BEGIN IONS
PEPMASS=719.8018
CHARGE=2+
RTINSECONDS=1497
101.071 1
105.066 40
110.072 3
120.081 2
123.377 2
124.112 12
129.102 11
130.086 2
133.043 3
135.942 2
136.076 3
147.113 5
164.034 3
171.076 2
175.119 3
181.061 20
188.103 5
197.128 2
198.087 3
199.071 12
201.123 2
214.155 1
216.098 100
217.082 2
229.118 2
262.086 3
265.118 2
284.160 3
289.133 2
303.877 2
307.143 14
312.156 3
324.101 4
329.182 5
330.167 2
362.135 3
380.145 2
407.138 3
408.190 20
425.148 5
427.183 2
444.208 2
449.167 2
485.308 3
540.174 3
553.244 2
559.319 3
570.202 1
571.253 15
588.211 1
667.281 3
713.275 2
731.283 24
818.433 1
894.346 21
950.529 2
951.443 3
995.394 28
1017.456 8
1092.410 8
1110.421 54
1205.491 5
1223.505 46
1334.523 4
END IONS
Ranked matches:
- SQIDTYC(+57.02)YTC(+57.02)K, near certain, 99%
Share of listed intensity explained: 77%
Source protein: Cardiomyopathy-associated protein 5 (CMYA5, Q8N3K9)
Protein positions: 3507-3517
Taxon: Homo sapiens
Order not fixed by the main ion series: S1-Q2
Assignments:
- immonium Q, 101.071
- y1-H2O, 129.102
- y1-NH3, 130.086
- immonium C(cam), 133.043
- immonium Y, 136.076
- y1, 147.113
- a2, 188.103
- b2-H2O, 198.087
- b2-NH3, 199.071
- internal ID-CO, 201.123
- b2, 216.098
- internal DT, 217.082
- internal ID, 229.118
- internal TC(+57.02), 262.086
- internal TY, 265.118
- y2-H2O, 289.133
- y2, 307.143
- b3-NH3, 312.156
- internal YC(+57.02), 324.101
- b3, 329.182
- internal IDT, 330.167
- internal DTY-H2O, 362.135
- internal DTY, 380.145
- internal TYC(+57.02)-H2O, 407.138
- y3, 408.190
- internal TYC(+57.02), 425.148
- b4-NH3, 427.183
- b4, 444.208
- internal DTYC(+57.02), 540.174
- y4-H2O, 553.244
- y4, 571.253
- internal TYC(+57.02)Y, 588.211
- y10-H2O²⁺, 667.281
- y5-H2O, 713.275
- y5, 731.283
- y6, 894.346
- y7, 995.394
- y8-H2O, 1092.410
- y8, 1110.421
- y9-H2O, 1205.491
- y9, 1223.505

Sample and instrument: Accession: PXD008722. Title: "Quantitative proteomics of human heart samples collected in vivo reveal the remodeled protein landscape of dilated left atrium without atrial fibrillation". The biological material was derived from Homo sapiens. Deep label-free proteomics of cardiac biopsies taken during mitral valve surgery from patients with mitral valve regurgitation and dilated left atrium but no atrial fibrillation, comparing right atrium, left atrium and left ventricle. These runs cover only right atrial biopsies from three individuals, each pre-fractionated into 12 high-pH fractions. Sample conditions: material: right atrium biopsy; clinical group: mitral valve regurgitation; fraction: 1. The sample was digested using trypsin. The measurements used Q Exactive as the mass spectrometer and HCD for fragmentation.